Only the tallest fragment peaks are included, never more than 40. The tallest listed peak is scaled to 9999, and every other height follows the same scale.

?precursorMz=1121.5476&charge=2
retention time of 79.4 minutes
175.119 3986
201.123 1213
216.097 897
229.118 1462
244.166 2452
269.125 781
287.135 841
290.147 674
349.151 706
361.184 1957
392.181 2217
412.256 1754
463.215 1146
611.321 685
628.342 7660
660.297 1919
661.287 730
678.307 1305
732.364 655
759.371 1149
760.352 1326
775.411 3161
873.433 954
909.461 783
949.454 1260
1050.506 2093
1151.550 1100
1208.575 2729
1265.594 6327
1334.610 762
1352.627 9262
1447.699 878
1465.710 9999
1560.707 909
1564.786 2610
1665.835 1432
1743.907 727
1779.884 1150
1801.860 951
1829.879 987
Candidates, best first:
- DLYANTVLSGGSTM[+57.0215]FPGIADR: 0.70
Neutral mass: 2241.081 Da
Labelled peaks:
175.119 → y1+
290.147 → y2+
361.184 → y3+
628.342 → y6+
775.411 → y7+
1151.550 → y10+
1208.575 → y11+
1265.594 → y12+
1352.627 → y13+
1465.710 → y14+
1564.786 → y15+
1665.835 → y16+
1779.884 → y17+
229.118 → b2+
392.181 → b3+
463.215 → b4+
678.307 → b6+
611.321 → y6-NH3+
1334.610 → y13-H2O+
1447.699 → y14-H2O+
660.297 → b6-H2O+
661.287 → b6-NH3+
759.371 → b7-H2O+
760.352 → b7-NH3+
873.433 → b8-NH3+
201.123 → a2+
216.097 → int. NT
269.125 → int. ANT-H2O
287.135 → int. ANT
349.151 → int. YAN

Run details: The sample originates from Dreissena polymorpha. Digestion enzyme: trypsin. Instrument: Q Exactive.